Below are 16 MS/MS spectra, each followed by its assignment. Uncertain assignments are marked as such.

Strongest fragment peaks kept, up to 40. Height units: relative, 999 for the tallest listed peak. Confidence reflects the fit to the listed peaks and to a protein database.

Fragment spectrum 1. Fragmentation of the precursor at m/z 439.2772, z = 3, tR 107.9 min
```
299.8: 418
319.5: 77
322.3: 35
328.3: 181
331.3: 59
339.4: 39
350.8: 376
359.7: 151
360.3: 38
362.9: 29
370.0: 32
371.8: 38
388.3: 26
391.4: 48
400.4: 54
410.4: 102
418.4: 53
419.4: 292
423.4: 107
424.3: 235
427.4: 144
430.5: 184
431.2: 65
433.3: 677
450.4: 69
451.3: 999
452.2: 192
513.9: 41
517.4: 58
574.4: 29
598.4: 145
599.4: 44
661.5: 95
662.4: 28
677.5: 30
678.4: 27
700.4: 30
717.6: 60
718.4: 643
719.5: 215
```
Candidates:
1. [TMTpro]-LVGSGFK[TMTpro]	confident
Formula: C49[13C]14H104N10[15N]4O15
Precursor error: -4.5 ppm
Measured neutral mass: 1314.810 Da
Explained peaks:
- y1, 451.3
- y2, 598.4
- y2²⁺, 299.8
- y3²⁺, 328.3
- y4²⁺, 371.8
- y5²⁺, 400.4
- b1, 418.4
- b2, 517.4
- b3, 574.4
- b4, 661.5
- b4²⁺, 331.3
- b5, 718.4
- b5²⁺, 359.7
- b5-H2O, 700.4
- b5-H2O²⁺, 350.8
- b6-H2O²⁺, 424.3
- y1 13C, 452.2
- y2 13C, 599.4
- b4 13C, 662.4
- b5 13C, 719.5

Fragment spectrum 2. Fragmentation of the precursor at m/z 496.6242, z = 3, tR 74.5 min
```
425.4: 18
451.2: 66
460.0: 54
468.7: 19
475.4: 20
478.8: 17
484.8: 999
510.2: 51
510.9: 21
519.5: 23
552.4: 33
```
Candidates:
1. [TMTpro]-QLSESSTK[TMTpro]	fairly confident
Formula: C51[13C]14H112N12[15N]4O22
Precursor error: +1.3 ppm
Measured neutral mass: 1486.851 Da
Explained peaks:
- y1, 451.2
- y2, 552.4
- b6-H2O²⁺, 460.0
- b7-H2O²⁺, 510.2

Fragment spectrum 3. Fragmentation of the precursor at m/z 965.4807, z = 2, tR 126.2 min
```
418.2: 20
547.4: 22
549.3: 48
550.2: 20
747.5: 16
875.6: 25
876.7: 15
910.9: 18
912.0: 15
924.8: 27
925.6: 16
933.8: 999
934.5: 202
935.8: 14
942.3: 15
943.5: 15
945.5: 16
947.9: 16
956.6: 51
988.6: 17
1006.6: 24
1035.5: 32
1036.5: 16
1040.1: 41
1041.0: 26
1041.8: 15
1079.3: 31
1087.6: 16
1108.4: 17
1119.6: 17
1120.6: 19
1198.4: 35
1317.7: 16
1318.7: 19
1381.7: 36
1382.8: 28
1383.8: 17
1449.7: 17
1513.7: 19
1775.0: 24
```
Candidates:
1. [TMTpro]-IESIQLMM[Oxidation]DSETGR	leaning
2. [TMTpro]-IESIQLM[Oxidation]MDSETGR	doubtful
Measured neutral mass: 1928.947 Da
Explained peaks for the first candidate:
- y5, 549.3
- b2, 547.4
- b4, 747.5
- b5, 875.6
- b7, 1119.6
- b9, 1381.7
- precursor-H2O²⁺, 956.6
- y5 13C, 550.2
- b5 13C, 876.7
- b9 13C, 1382.8

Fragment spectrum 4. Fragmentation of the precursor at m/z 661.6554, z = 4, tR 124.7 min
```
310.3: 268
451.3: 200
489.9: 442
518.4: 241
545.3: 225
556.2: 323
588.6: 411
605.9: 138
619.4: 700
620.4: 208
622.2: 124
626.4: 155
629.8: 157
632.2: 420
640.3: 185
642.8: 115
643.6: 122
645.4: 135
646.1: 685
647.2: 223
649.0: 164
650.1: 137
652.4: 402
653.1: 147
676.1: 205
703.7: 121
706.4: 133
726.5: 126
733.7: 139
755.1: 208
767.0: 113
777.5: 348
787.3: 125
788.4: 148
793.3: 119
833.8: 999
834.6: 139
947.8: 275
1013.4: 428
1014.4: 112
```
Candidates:
1. [TMTpro]-GPTPK[TMTpro]PPGVILPMMPAK[TMTpro]	fairly confident
Formula: C104[13C]21H210N22[15N]6O28S2
Precursor error: +3.3 ppm
Measured neutral mass: 2642.592 Da
Explained peaks:
- y1, 451.3
- y3, 619.4
- y3²⁺, 310.3
- y6²⁺, 489.9
- y9²⁺, 652.4
- b5²⁺, 545.3
- b11²⁺, 833.8
- b13²⁺, 947.8
- b14²⁺, 1013.4
- y3 13C, 620.4

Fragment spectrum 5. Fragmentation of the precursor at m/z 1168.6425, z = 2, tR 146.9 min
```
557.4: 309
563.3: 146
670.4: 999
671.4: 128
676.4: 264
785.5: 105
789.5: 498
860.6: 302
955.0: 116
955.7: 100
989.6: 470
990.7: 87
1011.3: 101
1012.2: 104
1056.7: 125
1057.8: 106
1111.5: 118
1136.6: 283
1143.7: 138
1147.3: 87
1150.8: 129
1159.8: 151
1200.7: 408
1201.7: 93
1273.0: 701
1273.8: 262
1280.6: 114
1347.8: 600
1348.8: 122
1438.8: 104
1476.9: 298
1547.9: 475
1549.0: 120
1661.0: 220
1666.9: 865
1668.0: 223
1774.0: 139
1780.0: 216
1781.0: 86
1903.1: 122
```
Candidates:
1. [TMTpro]-EELLAEFGSGTLDLPALTR	confident
Formula: C98[13C]7H171N23[15N]2O34
Precursor error: +4.6 ppm
Measured neutral mass: 2335.270 Da
Explained peaks:
- y5, 557.4
- y6, 670.4
- y7, 785.5
- y10, 1056.7
- y11, 1143.7
- y12, 1200.7
- y13, 1347.8
- y14, 1476.9
- y15, 1547.9
- y16, 1661.0
- y17, 1774.0
- y18, 1903.1
- b2, 563.3
- b3, 676.4
- b4, 789.5
- b5, 860.6
- b6, 989.6
- b7, 1136.6
- b9, 1280.6
- b11, 1438.8
- b13, 1666.9
- b14, 1780.0
- precursor-H2O²⁺, 1159.8
- y6 13C, 671.4
- b6 13C, 990.7
- y10 13C, 1057.8
- y12 13C, 1201.7
- y13 13C, 1348.8
- y15 13C, 1549.0
- b13 13C, 1668.0
- b14 13C, 1781.0

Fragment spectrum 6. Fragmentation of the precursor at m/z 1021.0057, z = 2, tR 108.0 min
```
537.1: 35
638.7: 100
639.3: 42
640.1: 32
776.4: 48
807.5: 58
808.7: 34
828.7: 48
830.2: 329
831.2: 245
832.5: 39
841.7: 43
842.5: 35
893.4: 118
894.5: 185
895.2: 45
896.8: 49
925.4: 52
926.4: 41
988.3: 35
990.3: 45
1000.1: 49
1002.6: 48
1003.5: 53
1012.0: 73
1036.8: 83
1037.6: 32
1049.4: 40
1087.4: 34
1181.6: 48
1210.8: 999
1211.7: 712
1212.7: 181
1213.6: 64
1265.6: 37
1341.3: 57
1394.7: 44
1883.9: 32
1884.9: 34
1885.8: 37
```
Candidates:
1. [TMTpro]-SVGVEMNTQNELMER	tentative
Measured neutral mass: 2039.997 Da
Explained peaks:
- y10, 1265.6
- y11, 1394.7
- b5, 776.4
- y8-H2O, 1002.6
- precursor-H2O²⁺, 1012.0

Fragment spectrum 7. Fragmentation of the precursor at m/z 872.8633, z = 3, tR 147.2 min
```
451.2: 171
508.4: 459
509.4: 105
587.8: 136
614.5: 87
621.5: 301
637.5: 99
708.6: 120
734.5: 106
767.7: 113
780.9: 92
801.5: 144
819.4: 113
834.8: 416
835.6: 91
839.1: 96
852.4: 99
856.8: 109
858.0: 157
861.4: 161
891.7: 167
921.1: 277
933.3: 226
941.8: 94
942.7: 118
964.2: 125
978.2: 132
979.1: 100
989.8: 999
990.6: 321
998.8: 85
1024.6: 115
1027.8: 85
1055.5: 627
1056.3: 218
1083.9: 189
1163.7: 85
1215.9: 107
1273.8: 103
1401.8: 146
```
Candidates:
1. [TMTpro]-LTLEDANIVQPLGLTILGK[TMTpro]	fairly confident
Formula: C107[13C]14H208N24[15N]4O34
Precursor error: -3.0 ppm
Measured neutral mass: 2615.568 Da
Explained peaks:
- y1, 451.2
- y2, 508.4
- y3, 621.5
- y4, 734.5
- y9, 1215.9
- b9, 1273.8
- b9²⁺, 637.5
- b10, 1401.8
- b13²⁺, 834.8
- b14²⁺, 891.7
- b16²⁺, 998.8
- b17²⁺, 1055.5
- b18²⁺, 1083.9
- b3-H2O, 614.5
- b15-H2O²⁺, 933.3
- b16-H2O²⁺, 989.8
- y2 13C, 509.4

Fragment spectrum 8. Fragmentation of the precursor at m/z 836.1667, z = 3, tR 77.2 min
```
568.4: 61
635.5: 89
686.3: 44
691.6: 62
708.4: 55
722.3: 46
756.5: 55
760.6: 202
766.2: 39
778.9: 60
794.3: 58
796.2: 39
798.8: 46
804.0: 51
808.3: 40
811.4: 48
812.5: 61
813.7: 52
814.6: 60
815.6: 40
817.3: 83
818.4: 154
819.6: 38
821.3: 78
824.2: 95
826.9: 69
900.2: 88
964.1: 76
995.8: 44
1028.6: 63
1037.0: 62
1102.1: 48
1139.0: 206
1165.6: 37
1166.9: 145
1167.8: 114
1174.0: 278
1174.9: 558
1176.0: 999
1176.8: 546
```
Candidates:
1. [TMTpro]-EK[TMTpro]ELEK[TMTpro]EQEK[TMTpro]	fairly confident
Formula: C86[13C]28H192N18[15N]8O34
Precursor error: -0.5 ppm
Measured neutral mass: 2505.478 Da
Explained peaks:
- y3, 708.4
- y5²⁺, 635.5
- y7²⁺, 756.5
- y8²⁺, 821.3
- b7²⁺, 900.2
- b8²⁺, 964.1

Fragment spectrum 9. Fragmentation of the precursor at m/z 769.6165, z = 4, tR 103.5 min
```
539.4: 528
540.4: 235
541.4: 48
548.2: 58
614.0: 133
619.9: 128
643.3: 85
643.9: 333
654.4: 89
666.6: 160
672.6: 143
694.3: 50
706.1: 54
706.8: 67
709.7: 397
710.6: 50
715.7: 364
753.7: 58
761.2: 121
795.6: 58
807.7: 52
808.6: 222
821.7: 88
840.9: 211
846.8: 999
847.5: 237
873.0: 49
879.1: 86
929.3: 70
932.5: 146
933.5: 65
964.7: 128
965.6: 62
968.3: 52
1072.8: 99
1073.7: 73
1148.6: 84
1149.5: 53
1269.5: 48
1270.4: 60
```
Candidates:
1. [TMTpro]-AHGGPNFMMHSGISQASEYDDPPGLR	fairly confident
Formula: C126[13C]7H200N36[15N]2O42S2
Precursor error: +2.3 ppm
Measured neutral mass: 3074.437 Da
Explained peaks:
- y5, 539.4
- y6, 654.4
- y8, 932.5
- y10, 1148.6
- b13²⁺, 821.7
- b15²⁺, 929.3
- b15³⁺, 619.9
- b16²⁺, 964.7
- b17³⁺, 672.6
- b18²⁺, 1072.8
- b18³⁺, 715.7
- b22³⁺, 879.1
- y16²⁺ or b21³⁺, 846.8
- y5 13C, 540.4
- y8 13C, 933.5
- y10 13C, 1149.5

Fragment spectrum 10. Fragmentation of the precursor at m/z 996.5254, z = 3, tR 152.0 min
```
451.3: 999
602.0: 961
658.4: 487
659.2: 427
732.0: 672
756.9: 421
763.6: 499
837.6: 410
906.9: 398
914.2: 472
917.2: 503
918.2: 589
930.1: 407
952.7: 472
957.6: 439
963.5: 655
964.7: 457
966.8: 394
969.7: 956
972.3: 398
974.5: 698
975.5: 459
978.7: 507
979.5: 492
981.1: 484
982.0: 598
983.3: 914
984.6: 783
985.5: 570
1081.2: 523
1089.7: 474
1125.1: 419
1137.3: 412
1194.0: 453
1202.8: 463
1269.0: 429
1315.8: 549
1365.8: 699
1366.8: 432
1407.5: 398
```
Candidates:
1. [TMTpro]-ELIQDADIIFC[Carbamidomethyl]PYNYLLDAQIR	fairly confident
Formula: C130[13C]7H212N30[15N]2O40S
Precursor error: +3.6 ppm
Measured neutral mass: 2986.554 Da
Explained peaks:
- y11, 1365.8
- y12²⁺, 763.6
- b7, 1089.7
- b8, 1202.8
- b9, 1315.8
- b16²⁺, 1137.3
- b17²⁺, 1194.0
- b21²⁺, 1407.5
- y11 13C, 1366.8

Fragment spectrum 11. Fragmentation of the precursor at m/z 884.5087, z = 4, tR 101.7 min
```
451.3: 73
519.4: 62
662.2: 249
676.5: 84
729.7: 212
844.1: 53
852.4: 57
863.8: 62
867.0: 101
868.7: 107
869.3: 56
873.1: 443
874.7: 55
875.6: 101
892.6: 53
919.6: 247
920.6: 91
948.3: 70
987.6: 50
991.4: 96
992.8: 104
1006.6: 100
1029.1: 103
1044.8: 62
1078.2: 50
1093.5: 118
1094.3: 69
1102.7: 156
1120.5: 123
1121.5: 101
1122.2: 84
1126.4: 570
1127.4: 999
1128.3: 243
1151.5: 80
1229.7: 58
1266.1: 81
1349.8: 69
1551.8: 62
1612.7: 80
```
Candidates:
1. [TMTpro]-VDSQASITQDSDSIK[TMTpro]K[TMTpro]PEEIK[TMTpro]	confident
Formula: C129[13C]28H264N30[15N]8O51
Precursor error: +3.5 ppm
Measured neutral mass: 3534.006 Da
Explained peaks:
- y1, 451.3
- y5, 919.6
- y9²⁺, 992.8
- y11²⁺, 1093.5
- y11³⁺, 729.7
- y12²⁺, 1151.5
- y14²⁺, 1266.1
- y19³⁺, 1006.6
- y20³⁺, 1044.8
- b2, 519.4
- b6, 892.6
- b10, 1349.8
- b12, 1551.8
- b16³⁺, 873.1
- b18³⁺, 948.3
- b19³⁺, 991.4
- b20³⁺, 1029.1
- b7-H2O, 987.6
- y6²⁺ or y3-NH3, 676.5
- y5 13C, 920.6

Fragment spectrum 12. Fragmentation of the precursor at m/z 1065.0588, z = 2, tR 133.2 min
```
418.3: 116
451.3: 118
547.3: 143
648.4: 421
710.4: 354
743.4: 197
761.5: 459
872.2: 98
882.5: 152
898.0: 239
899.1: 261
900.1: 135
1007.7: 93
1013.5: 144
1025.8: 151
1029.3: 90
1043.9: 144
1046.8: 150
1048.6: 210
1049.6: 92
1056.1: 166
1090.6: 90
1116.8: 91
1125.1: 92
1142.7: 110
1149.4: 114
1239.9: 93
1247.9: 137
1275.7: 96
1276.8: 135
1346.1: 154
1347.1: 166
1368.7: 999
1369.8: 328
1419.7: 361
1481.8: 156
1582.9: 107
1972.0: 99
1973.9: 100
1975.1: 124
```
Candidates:
1. [TMTpro]-LETLPEEMGDMQK[TMTpro]	confident
Formula: C79[13C]14H155N17[15N]4O30S2
Precursor error: -0.5 ppm
Measured neutral mass: 2128.103 Da
Explained peaks:
- y1, 451.3
- y3, 710.4
- y5, 882.5
- y6, 1013.5
- y7, 1142.7
- y9, 1368.7
- y10, 1481.8
- y11, 1582.9
- b1, 418.3
- b2, 547.3
- b3, 648.4
- b4, 761.5
- b7, 1116.8
- b10, 1419.7
- b4-H2O, 743.4
- precursor-H2O²⁺, 1056.1
- y9 13C, 1369.8

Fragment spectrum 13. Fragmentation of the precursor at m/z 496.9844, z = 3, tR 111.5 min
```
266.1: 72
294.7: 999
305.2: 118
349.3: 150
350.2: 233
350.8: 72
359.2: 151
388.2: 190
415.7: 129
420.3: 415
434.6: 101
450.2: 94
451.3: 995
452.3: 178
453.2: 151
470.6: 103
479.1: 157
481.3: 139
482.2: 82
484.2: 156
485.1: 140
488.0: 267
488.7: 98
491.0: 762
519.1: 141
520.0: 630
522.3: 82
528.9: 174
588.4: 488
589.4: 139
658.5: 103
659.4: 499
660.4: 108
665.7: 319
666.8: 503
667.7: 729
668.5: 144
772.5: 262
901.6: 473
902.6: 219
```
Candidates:
1. [TMTpro]-LLGALEHK[TMTpro]	confident
Formula: C56[13C]14H119N13[15N]4O17
Precursor error: -0.5 ppm
Measured neutral mass: 1487.931 Da
Explained peaks:
- y3²⁺, 359.2
- y4²⁺, 415.7
- b2²⁺, 266.1
- b4, 659.4
- b5, 772.5
- b7²⁺, 520.0
- y2²⁺ or b3²⁺, 294.7
- y2 or b3, 588.4
- y5 or b6, 901.6
- precursor-H2O³⁺, 491.0
- b4 13C, 660.4

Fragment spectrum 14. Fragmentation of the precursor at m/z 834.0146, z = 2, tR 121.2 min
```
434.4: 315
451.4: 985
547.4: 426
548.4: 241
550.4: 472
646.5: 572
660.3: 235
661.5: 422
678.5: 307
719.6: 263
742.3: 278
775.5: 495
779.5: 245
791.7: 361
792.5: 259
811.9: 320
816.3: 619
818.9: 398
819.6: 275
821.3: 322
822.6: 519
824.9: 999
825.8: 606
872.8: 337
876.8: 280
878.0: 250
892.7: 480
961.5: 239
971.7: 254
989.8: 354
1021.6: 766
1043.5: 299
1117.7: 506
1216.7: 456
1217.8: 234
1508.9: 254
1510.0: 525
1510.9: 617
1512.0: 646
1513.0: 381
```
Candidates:
1. [TMTpro]-ELVETLQVK[TMTpro]	confident
Formula: C63[13C]14H133N13[15N]4O22
Precursor error: -0.9 ppm
Measured neutral mass: 1666.015 Da
Explained peaks:
- y1, 451.4
- y2, 550.4
- y3, 678.5
- y4, 791.7
- y5, 892.7
- y6, 1021.6
- b1, 434.4
- b2, 547.4
- b3, 646.5
- b4, 775.5
- b6, 989.8
- b7, 1117.7
- b8, 1216.7
- b6-H2O, 971.7
- precursor-H2O²⁺, 824.9
- b8 13C, 1217.8

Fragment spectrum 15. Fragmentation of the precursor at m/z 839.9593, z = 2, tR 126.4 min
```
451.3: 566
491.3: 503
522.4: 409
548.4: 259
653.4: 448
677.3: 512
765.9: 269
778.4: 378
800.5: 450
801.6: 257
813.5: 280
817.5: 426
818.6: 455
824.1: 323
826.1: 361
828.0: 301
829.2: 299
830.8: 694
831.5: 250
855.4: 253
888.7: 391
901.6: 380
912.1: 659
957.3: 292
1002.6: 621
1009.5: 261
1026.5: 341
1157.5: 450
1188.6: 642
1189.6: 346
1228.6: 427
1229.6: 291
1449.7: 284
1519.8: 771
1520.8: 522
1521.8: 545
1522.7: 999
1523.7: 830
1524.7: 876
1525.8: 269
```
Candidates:
1. [TMTpro]-WGETTFMAK[TMTpro]	confident
Formula: C65[13C]14H121N13[15N]4O20S
Precursor error: -0.3 ppm
Measured neutral mass: 1677.904 Da
Explained peaks:
- y1, 451.3
- y2, 522.4
- y3, 653.4
- y4, 800.5
- y5, 901.6
- y6, 1002.6
- y8, 1188.6
- b1, 491.3
- b2, 548.4
- b3, 677.3
- b4, 778.4
- b6, 1026.5
- b7, 1157.5
- b8, 1228.6
- b6-NH3, 1009.5
- precursor-H2O²⁺, 830.8
- y4 13C, 801.6
- y8 13C, 1189.6
- b8 13C, 1229.6

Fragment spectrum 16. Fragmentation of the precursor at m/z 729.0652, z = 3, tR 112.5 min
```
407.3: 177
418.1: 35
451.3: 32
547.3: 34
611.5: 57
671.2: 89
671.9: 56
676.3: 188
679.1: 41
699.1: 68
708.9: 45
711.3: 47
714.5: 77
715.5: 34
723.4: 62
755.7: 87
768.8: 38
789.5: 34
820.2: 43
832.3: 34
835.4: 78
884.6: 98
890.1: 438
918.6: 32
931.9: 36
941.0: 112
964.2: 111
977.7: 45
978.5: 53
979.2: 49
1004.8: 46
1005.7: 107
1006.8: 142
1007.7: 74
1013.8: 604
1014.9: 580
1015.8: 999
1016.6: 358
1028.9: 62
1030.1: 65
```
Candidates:
1. [TMTpro]-LEEIK[TMTpro]ENAQDTMR	confident
Formula: C80[13C]14H159N21[15N]4O31S
Precursor error: +1.5 ppm
Measured neutral mass: 2184.174 Da
Explained peaks:
- y3, 407.3
- y7, 835.4
- y8, 964.2
- y9²⁺, 699.1
- y10²⁺, 755.7
- y11²⁺, 820.2
- y12²⁺, 884.6
- b2, 547.3
- b3, 676.3
- b4, 789.5
- b5²⁺, 611.5
- b10²⁺, 890.1
- b11²⁺, 941.0
- b12²⁺, 1005.7

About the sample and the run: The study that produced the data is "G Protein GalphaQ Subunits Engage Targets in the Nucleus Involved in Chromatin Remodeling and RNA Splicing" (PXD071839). Biological source: Homo sapiens. Experimental condition: strain: HEK293A; material: cells; extract: streptavidin pulldown of biotinylated proteins; multiplexed conditions: Galphaq(Q209L)-TurboID, Galphaq(wild type)-TurboID, TurboID-CaaX control. Digested with trypsin. How were the spectra acquired? On Orbitrap Fusion, using CID. Fragment tolerance: 0.5 m/z.